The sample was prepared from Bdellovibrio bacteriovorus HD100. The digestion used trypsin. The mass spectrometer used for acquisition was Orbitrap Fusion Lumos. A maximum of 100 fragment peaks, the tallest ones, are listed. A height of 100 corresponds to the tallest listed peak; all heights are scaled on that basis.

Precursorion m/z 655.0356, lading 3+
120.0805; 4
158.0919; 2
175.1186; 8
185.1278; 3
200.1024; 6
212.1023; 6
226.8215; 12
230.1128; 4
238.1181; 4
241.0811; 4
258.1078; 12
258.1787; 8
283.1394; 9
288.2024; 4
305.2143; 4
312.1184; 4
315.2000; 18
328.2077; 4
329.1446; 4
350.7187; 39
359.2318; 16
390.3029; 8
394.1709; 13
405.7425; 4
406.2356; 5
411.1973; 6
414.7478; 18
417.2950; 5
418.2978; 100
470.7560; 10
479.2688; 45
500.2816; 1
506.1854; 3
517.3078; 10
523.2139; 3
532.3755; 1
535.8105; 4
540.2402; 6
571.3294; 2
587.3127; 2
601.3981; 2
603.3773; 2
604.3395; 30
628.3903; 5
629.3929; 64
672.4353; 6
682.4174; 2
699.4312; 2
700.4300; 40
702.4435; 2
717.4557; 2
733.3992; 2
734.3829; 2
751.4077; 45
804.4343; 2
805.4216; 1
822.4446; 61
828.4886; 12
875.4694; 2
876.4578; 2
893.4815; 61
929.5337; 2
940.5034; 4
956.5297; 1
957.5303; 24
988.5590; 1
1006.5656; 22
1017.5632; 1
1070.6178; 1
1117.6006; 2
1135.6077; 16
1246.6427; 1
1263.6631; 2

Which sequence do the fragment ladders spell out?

The precursor at m/z 655.0356, charge 3+, has a neutral mass of 1962.085 Da.

y ladder as read from the C-terminus, with water plus a proton (19.018) as the base:
y1 175.1186: +156.1008 = R
y2 288.2024: +113.0838 = L/I
y4 517.3078: +229.1054 = a gap that fits Q + T (order open)
y5 604.3395: +87.0317 = S
y6 751.4077: +147.0682 = F
y7 822.4446: +71.0369 = A
y8 893.4815: +71.0369 = A
y9 1006.5656: +113.0841 = L/I
y10 1135.6077: +129.0421 = E
y11 1263.6631: +128.0554 = Q
From the end of the y ladder to the whole peptide (MH+): 699.43 = a gap of unknown composition

b ladder from the N-terminus, baseline proton = 1.007:
b1 418.2978: +417.2905 = L/I with the terminal +304.21
b3 629.3929: +211.0951 = a gap that fits N + P (order open)
b4 700.4300: +71.0371 = A
b5 828.4886: +128.0586 = Q
b6 957.5303: +129.0417 = E
b7 1070.6178: +113.0875 = L/I

Combined: (+304.21)-L[211.0951 Da]AQELAAFS[229.1054 Da]LR. These steps give only the mass of each gap. Leu and Ile weigh the same, so both are written L.

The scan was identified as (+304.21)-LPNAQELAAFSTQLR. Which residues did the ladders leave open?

Gap 211.0951 -> PN (211.096)
Gap 229.1054 -> TQ (229.106)
Total: 1962.086 Da calculated, 1962.085 Da from the precursor.

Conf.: 99%
Fragment assignments:
- imm F, 120.0805
- y1-NH3, 158.0919
- y1, 175.1186
- int. LA, 185.1278
- int. AQ, 200.1024
- int. PN, 212.1023
- int. TQ, 230.1128
- int. QE, 258.1078
- int. PNA, 283.1394
- y2, 288.2024
- intact tag, 305.2143
- int. AQE, 329.1446
- a1, 390.3029
- int. PNAQ, 411.1973
- b1, 418.2978
- y4-NH3, 500.2816
- y4, 517.3078
- int. PNAQE, 540.2402
- y5-NH3, 587.3127
- a3, 601.3981
- y5, 604.3395
- b3, 629.3929
- a4, 672.4353
- b4-H2O, 682.4174
- b4, 700.4300
- y6-H2O, 733.3992
- y6-NH3, 734.3829
- y6, 751.4077
- y7-H2O, 804.4343
- y7-NH3, 805.4216
- y7, 822.4446
- b5, 828.4886
- y8-H2O, 875.4694
- y8-NH3, 876.4578
- y8, 893.4815
- a6, 929.5337
- b6-NH3, 940.5034
- b6, 957.5303
- y9-H2O, 988.5590
- y9, 1006.5656
- b7, 1070.6178
- y10-H2O, 1117.6006
- y10, 1135.6077
- y11-NH3, 1246.6427
- y11, 1263.6631